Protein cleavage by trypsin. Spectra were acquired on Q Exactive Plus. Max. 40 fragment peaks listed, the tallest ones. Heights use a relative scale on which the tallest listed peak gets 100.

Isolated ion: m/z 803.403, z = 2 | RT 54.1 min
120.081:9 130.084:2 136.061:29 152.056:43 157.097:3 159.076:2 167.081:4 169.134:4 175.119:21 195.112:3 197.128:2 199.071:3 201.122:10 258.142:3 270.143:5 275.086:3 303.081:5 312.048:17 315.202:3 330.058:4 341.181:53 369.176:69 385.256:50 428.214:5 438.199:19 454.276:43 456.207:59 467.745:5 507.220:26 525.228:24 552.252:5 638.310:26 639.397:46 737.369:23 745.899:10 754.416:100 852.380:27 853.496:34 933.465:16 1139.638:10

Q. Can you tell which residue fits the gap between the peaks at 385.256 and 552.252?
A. The gap comes to 166.996. The residue that fits is serine (S) with phosphorylation, residue mass 166.998.

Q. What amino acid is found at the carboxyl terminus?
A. R, arginine.

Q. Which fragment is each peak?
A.
175.119,y(1) +R
385.256,y(3) +PI
552.252,y(4) +S[+79.9663]
737.369,y(6) +GK
199.071,b(2) +[-17.0265]-QS
369.176,b(4) +GL
456.207,b(5) +S
454.276,y(4)-H3PO4
639.397,y(6)-H3PO4
438.199,b(5)-H2O
525.228,b(6)-H2O
638.310,b(7)-H2O
341.181,a(4)
428.214,a(5)
754.416,p-H3PO4^2+
201.122,internal LS
258.142,internal SGL

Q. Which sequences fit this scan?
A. [-17.0265]-QSGLSSLVNGKS[+79.9663]PIR (prob. 99%)

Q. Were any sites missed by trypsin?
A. Yes; the enzyme missed 1, after K11.

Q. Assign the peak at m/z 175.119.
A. m/z 175.119 is assigned as y(1), that is, the last residue (R), charge 1+.

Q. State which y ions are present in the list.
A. y1, y3, y4 and y6.